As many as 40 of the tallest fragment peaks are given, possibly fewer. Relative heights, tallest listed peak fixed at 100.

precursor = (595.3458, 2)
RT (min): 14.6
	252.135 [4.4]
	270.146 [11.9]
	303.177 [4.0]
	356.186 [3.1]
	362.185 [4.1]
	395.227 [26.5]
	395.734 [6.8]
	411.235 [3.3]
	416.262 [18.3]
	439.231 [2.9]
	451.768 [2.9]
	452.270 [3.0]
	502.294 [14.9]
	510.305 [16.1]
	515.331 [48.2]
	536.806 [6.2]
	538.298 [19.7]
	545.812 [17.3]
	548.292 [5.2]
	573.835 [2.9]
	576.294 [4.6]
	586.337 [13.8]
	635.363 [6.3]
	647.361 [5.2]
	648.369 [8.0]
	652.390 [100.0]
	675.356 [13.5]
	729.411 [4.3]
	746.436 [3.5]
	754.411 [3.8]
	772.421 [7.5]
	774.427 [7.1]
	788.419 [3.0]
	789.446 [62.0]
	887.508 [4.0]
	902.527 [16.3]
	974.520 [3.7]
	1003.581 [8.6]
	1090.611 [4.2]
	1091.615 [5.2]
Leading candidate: VSTLHHVLQR
Posterior probability: 99%
Mods: none | Chemical formula: C52H88N18O14 | Calculated mass: 1188.6727 Da | Intensity explained: 88% | Backbone bonds with an ion: 8 of 9 | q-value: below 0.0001 | Protein match: Pyridoxal kinase (PDXK, O00764) | Taxon: Homo sapiens | Measured neutral mass: 1188.677 Da | Stretches of unproven order: Q9-R10
Interpreted peaks:
	252.135 [4.4] ?
	270.146 [11.9] b3-H2O
	303.177 [4.0] y2
	356.186 [3.1] ?
	362.185 [4.1] ?
	395.227 [26.5] y6^2
	395.734 [6.8] ?
	411.235 [3.3] ?
	416.262 [18.3] y3
	439.231 [2.9] int. STLH
	451.768 [2.9] y7^2
	452.270 [3.0] y7^2 iso1
	502.294 [14.9] y8^2
	510.305 [16.1] a5
	515.331 [48.2] y4
	536.806 [6.2] y9-H2O^2
	538.298 [19.7] b5
	545.812 [17.3] y9^2
	548.292 [5.2] ?
	573.835 [2.9] ?
	576.294 [4.6] ?
	586.337 [13.8] parent-H2O^2
	635.363 [6.3] y5-NH3
	647.361 [5.2] a6
	648.369 [8.0] ?
	652.390 [100.0] y5
	675.356 [13.5] b6
	729.411 [4.3] ?
	746.436 [3.5] ?
	754.411 [3.8] ?
	772.421 [7.5] y6-NH3
	774.427 [7.1] b7
	788.419 [3.0] ?
	789.446 [62.0] y6
	887.508 [4.0] b8
	902.527 [16.3] y7
	974.520 [3.7] ?
	1003.581 [8.6] y8
	1090.611 [4.2] y9
	1091.615 [5.2] y9 iso1

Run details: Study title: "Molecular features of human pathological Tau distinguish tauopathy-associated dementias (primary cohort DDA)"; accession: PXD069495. Derived from Homo sapiens. The sample was digested using trypsin. What were the spectra measured on? timsTOF Pro.